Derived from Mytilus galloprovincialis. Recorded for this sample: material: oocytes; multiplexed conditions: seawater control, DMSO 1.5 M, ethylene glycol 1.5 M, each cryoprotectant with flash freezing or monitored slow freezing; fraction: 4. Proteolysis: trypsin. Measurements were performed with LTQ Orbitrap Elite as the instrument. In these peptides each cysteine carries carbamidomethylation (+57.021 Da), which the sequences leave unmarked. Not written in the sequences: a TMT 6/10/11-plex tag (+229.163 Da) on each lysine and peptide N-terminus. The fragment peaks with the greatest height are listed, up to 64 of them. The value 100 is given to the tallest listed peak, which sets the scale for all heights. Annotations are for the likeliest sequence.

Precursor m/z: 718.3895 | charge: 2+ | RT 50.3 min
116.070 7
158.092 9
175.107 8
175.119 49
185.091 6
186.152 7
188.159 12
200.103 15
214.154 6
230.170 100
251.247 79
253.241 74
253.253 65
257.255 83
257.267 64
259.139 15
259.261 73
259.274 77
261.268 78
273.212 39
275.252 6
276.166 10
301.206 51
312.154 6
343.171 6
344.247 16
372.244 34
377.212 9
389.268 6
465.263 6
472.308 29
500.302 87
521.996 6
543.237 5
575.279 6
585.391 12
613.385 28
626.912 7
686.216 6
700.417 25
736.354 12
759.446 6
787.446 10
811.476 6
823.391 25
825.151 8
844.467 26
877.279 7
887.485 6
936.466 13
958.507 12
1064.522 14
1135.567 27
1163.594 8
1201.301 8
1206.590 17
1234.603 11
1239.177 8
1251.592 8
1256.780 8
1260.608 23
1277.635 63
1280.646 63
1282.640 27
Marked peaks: y1 175.119; y2 276.166; y3 377.212; y7 736.354; y8 823.391; y9 936.466; y10 1064.522; y11 1135.567; b1 301.206; b2 372.244; b3 500.302; b4 613.385; b5 700.417; b6 787.446; b7 844.467; b8 958.507; y1-NH3 158.092; y2-NH3 259.139; y5-NH3 575.279; a1 273.212; a2 344.247; a3 472.308; a4 585.391; tag ion 230.170
Possible peptides:
1) AAQISSGNTTTR (very high, 99%)
Modified residues: only the fixed ones
Elemental formula: C55[13C]4H103N18[15N]O22
Calculated mass: 1434.7630 Da
Explained intensity: 40%
Residues the ladder does not order: none